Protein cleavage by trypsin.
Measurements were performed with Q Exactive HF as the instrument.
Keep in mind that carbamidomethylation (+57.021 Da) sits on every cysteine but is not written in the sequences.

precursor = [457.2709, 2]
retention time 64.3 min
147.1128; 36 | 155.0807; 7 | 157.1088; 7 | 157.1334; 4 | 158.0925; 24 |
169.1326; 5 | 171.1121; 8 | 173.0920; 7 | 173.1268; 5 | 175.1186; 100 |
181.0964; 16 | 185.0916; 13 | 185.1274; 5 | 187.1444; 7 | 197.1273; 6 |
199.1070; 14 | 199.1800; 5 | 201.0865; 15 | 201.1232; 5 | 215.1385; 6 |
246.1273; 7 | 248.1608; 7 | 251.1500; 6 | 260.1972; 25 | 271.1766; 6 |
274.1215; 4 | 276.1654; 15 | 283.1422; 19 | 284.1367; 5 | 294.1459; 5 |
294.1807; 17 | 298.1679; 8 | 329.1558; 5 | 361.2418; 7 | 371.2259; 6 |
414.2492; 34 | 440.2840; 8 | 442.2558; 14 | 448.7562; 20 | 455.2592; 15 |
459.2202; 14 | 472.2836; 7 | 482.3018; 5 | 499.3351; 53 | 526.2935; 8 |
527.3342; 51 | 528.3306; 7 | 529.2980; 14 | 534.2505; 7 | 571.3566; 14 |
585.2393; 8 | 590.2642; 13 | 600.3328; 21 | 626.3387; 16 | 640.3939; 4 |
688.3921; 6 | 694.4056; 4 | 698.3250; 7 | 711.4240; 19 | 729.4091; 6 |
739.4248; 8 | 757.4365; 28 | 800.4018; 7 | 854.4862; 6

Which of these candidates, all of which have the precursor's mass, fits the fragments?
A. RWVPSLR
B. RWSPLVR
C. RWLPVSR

A.

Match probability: 99%
Annotated peaks: y1-H2O = 157.11; y1-NH3 = 158.09; y1 = 175.12; y2-NH3 = 271.18; b3 = 442.26; p-NH3^2 = 448.76; y4-NH3 = 455.26; y4 = 472.28; y5 = 571.36; b5 = 626.34; b6 = 739.42; y6 = 757.44